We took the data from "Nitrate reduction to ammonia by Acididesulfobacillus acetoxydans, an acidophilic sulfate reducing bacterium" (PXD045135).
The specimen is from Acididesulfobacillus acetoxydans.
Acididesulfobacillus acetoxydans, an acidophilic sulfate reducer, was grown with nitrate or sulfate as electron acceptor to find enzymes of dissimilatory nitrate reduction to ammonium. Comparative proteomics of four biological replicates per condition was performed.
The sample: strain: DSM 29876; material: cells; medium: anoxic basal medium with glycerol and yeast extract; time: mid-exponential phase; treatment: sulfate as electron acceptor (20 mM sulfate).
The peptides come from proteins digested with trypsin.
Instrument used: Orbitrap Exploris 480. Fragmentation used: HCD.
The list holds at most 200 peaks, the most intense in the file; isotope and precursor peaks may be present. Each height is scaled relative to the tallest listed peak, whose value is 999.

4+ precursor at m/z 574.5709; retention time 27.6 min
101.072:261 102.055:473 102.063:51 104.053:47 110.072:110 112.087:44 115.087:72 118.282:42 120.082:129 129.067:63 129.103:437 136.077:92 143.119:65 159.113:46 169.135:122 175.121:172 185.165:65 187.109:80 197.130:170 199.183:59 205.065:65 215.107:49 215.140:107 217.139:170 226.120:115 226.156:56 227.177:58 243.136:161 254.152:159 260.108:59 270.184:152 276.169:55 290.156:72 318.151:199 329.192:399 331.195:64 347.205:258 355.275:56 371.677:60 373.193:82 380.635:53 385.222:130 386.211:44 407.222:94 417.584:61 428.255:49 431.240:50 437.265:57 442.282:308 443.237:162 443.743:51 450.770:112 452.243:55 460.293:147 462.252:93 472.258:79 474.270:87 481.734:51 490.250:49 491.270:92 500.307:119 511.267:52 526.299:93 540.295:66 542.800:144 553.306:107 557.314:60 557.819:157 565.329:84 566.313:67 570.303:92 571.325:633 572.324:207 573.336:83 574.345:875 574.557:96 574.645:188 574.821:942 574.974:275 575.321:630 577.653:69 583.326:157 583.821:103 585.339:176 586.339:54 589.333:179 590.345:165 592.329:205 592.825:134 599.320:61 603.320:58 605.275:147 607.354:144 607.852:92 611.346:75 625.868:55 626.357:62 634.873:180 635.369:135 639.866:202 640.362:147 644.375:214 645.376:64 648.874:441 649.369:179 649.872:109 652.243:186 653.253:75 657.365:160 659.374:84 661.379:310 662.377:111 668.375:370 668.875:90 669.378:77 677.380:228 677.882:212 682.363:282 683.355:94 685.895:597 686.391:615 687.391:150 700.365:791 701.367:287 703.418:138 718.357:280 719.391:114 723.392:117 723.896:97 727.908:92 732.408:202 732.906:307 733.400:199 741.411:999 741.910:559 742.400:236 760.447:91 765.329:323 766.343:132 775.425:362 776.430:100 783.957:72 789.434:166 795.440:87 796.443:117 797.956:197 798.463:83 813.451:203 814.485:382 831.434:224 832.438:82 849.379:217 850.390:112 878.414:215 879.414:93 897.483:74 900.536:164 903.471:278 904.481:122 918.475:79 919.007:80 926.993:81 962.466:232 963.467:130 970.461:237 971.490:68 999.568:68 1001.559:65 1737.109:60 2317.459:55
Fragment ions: nothing assigned
Proposed sequence: not identified